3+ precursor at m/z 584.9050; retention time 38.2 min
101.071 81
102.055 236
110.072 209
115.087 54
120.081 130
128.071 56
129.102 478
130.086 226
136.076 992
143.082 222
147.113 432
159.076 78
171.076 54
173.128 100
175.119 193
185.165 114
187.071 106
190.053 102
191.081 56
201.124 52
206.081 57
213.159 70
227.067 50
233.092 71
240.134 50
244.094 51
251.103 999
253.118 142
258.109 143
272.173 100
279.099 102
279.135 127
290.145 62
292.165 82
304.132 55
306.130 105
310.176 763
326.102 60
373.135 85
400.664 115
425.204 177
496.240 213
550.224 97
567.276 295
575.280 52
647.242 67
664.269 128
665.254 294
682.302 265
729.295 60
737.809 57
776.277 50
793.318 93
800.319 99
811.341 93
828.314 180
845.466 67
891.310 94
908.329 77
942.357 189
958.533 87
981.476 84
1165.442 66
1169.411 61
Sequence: DYDRDYNEDAADYK
Estimated confidence: near certain, 99%
PTMs: none; Matched intensity: 71%; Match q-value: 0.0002; Protein match: QKR58E-1 (qkr58E-1, O44435)
Matched peaks: 251.103: a2; 136.076: imm. Y; 310.176: y2; 129.102: y1-18; 147.113: y1; 567.276: y5; 665.254: b5; 682.302: y6; 102.055: imm. E; 130.086: y1-17; 143.082: int AA; 496.240: y4; 942.357: b7; 828.314: b6; 425.204: y3; 258.109: int DAA; 187.071: int DA; 279.099: b2; 800.319: a6; 550.224: b4; 811.341: y7; 373.135: int DAAD; 292.165: y2-18; 159.076: int DA-28; 647.242: b5-18; 1169.411: b9-17; 729.295: y12-17(2+); 737.809: y12(2+); 115.087: int AA-28; 244.094: int NE

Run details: Species: Drosophila melanogaster. Cleavage enzyme: trypsin. Data were collected with HCD fragmentation on Q Exactive.